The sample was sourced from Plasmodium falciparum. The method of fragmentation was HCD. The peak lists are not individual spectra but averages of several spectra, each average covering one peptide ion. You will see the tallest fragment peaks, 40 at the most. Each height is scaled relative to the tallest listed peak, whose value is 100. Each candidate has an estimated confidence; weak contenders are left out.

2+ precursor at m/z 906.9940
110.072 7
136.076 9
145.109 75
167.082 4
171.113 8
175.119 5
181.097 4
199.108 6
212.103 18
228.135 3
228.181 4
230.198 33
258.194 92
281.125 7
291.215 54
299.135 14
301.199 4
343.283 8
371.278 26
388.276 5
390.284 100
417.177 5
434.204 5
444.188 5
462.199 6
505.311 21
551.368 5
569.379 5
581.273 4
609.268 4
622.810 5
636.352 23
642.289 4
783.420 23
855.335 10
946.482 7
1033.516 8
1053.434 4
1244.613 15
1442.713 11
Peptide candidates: {"(itraq4)-LIPTPNSYFMDVK(itraq4)": "confident"}
Molecular formula: C79[13C]6H133N17[15N]2O22S | Calculated monoisotopic mass: 1811.9735 Da | Bond coverage: 10 of 12
Matched peaks: {"y2": 390.284, "b1": 258.194, "whole tag": 145.109, "y1": 291.215, "a1": 230.198, "b2": 371.278, "y5": 783.420, "y4": 636.352, "y3": 505.311, "internal PN": 212.103, "y9": 1244.613, "internal PNS": 299.135, "y11": 1442.713, "imm. Y": 136.076, "a2": 343.283, "internal PT-CO": 171.113, "y7": 1033.516, "internal PNS-H2O": 281.125, "y6": 946.482, "internal PT": 199.108, "internal PNSY": 462.199, "b4": 569.379, "b4-H2O": 551.368, "y9++": 622.810, "internal PNSYF": 609.268, "internal PT-H2O": 181.097}